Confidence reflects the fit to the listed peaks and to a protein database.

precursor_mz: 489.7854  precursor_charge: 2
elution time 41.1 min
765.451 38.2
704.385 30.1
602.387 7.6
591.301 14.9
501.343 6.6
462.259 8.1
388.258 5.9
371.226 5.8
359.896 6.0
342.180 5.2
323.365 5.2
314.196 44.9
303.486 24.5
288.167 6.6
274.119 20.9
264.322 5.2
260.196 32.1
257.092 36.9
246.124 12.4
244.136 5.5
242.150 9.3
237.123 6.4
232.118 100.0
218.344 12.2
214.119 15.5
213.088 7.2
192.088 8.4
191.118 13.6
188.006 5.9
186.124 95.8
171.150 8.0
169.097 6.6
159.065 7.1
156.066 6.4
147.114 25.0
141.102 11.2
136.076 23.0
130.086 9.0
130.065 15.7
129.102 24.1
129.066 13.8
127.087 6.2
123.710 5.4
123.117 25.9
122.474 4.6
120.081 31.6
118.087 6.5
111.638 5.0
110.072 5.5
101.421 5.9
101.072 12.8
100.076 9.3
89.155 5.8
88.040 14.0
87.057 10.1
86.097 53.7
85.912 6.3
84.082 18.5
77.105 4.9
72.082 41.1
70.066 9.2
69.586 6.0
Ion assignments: 147.11 y1, 260.20 y2, 388.26 y3, 501.34 y4, 602.39 y5, 765.45 y6, 214.12 b2, 129.10 y1-H2O, 130.09 y1-NH3, 371.23 y3-NH3, 87.06 a1, 186.12 a2, 72.08 imm. V, 84.08 imm. K-NH3, 86.10 imm. L/I, 101.07 imm. Q, 136.08 imm. Y
What it could be: {"NVYTIQLK": "very high"}
Chemical formula: C45H75N11O13; Theoretical neutral mass: 977.5546 Da; Precursor mass error: +1.7 ppm; Explained intensity: 41%; Backbone bonds with an ion: 6 of 7; Neutral mass: 977.556 Da; Order taken from the database: N1-V2

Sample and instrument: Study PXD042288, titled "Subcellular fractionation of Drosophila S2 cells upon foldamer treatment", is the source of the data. Sample organism: Drosophila melanogaster. Experimental condition: material: cultured cells; medium: Schneider's Drosophila medium; time: 48 h. Peptides were produced with trypsin as the protease. MS/MS on Q Exactive HF, fragmentation by HCD.